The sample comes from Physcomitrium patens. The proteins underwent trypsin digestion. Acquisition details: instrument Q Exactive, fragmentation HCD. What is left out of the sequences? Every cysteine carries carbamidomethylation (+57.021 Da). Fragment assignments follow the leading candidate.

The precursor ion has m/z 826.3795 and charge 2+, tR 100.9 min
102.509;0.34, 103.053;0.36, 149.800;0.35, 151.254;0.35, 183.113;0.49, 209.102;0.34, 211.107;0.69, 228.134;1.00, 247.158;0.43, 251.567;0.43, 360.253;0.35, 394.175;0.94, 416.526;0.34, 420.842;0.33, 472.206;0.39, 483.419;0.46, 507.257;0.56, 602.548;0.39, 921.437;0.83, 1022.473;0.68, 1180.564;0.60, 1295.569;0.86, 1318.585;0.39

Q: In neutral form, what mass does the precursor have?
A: Computed: 1650.744 Da. Method: (m/z − 1.00728) × 2.

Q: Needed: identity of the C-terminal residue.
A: It is lysine (K).

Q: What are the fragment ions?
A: 394.175 y3+ +SCK; 507.257 y4+ +L; 921.437 y8+; 1022.473 y9+ +T; 1180.564 y11+ +GT; 1295.569 y12+ +D; 228.134 b2+ +LN; 472.206 b4+ +ED; 211.107 b2-NH3+

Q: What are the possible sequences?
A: LNEDGTTGDEILSCK [secure, 99%]

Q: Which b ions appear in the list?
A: b2 and b4.

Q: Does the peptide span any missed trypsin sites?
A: None present.

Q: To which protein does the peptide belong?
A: peptidylprolyl isomerase (LOC112288710, A0A7I4A568), residues 305 to 319.

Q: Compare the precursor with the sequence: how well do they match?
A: With a calculated m/z of 826.3776, the error comes to +2.3 ppm.